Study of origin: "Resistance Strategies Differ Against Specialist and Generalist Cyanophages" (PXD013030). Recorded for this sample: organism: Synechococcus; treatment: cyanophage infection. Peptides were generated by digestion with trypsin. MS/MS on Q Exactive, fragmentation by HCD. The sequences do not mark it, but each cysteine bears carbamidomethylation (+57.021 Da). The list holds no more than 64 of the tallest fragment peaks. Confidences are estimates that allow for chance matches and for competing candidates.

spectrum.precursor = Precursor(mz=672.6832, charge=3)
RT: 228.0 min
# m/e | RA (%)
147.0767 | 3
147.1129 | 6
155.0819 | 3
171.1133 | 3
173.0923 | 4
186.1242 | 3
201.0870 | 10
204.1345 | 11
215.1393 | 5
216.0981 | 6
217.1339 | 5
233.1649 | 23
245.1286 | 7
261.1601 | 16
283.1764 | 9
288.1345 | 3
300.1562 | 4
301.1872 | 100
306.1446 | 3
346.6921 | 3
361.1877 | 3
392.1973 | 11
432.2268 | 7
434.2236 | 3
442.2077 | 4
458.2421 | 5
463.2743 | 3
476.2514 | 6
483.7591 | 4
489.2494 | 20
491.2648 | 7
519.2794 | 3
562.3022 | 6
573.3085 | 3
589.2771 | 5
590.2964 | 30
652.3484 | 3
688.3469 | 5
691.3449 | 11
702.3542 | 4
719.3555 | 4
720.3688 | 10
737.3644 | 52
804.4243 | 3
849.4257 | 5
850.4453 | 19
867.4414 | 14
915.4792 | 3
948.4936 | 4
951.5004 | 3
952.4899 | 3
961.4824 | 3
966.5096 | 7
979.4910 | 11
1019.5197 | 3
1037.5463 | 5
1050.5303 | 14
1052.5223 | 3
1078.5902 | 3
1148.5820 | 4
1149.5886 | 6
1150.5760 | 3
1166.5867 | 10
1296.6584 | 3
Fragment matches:
y(1)	147.1129
y(2)	204.1345
y(3)	301.1872
y(4)	432.2268
y(5)	489.2494
y(5)(2+)	245.1286
y(6)	590.2964
y(7)	737.3644
y(8)	850.4453
y(9)	979.4910
y(10)	1050.5303
y(11)	1149.5886
y(12)	1296.6584
b(2)	261.1601
b(4)	476.2514
b(5)	573.3085
b(6)	720.3688
b(7)	867.4414
b(8)	966.5096
b(9)	1037.5463
b(10)	1166.5867
y(2)-H2O	186.1242
y(3)-H2O	283.1764
y(7)-H2O	719.3555
y(9)-H2O	961.4824
b(4)-H2O	458.2421
b(7)-H2O	849.4257
b(8)-H2O	948.4936
b(10)-H2O	1148.5820
a(2)	233.1649
int. PG	155.0819
int. VA	171.1133
int. AE-CO	173.0923
int. AE	201.0870
int. SQ	216.0981
int. FTG-H2O	288.1345
int. VAE	300.1562
int. FTG	306.1446
int. PFF	392.1973
int. PFFV	491.2648
int. PFFVA	562.3022
int. PFFVAE	691.3449
Shortlist:
- FLSQPFFVAEIFTGMPGK - near certain, 99%
PTMs: none
Molecular formula: C98H142N20O24S
Precursor error: +2.5 ppm
Share of listed intensity explained: 86%
Bonds covered: 15 of 17
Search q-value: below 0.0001
Residues the ladder does not order: F1-L2, S3-Q4